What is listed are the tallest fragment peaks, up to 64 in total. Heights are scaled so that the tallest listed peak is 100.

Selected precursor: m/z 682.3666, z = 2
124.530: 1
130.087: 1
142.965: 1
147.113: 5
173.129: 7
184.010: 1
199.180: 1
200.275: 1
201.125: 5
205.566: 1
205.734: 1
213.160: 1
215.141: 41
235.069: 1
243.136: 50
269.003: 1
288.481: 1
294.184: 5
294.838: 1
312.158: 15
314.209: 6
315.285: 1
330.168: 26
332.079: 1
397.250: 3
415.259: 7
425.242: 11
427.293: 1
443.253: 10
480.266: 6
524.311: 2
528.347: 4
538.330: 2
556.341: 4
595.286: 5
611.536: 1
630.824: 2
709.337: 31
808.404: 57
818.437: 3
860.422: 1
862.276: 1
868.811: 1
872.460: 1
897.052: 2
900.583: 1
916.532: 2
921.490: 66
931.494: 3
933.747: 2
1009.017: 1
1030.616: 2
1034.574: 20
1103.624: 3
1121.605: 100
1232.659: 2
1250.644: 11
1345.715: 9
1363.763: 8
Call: LESLLVNDWFK (secure)
Modified residues: none
Chemical formula: C65H98N14O18
Share of listed intensity explained: 87%
From protein: 6-phosphogluconate dehydrogenase, decarboxylating (gnd, B2NIW1)
Neutral mass: 1362.719 Da
Order taken from the database: none
Peak labels: 1121.605 y9; 921.490 y7; 808.404 y6; 243.136 b2; 215.141 a2; 709.337 y5; 330.168 b3; 1034.574 y8; 312.158 b3-18; 425.242 b4-18; 1250.644 y10; 443.253 b4; 415.259 a4; 173.129 internal SL-28; 480.266 y3; 314.209 internal SLL; 201.125 internal SL; 595.286 y4; 147.113 y1; 294.184 y2; 556.341 b5; 538.330 b5-18; 213.160 internal LV; 130.087 y1-17

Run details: The sample was sourced from Diplonema papillatum. Sample details: strain: ATCC 50162; material: cells; medium: ocean salt medium with 1% horse serum and 0.04% yeast extract; time: late exponential phase. The digestion used trypsin. Instrument of acquisition: LTQ Orbitrap Elite. Fragments with a clear isotope pattern were recalculated as singly charged ions.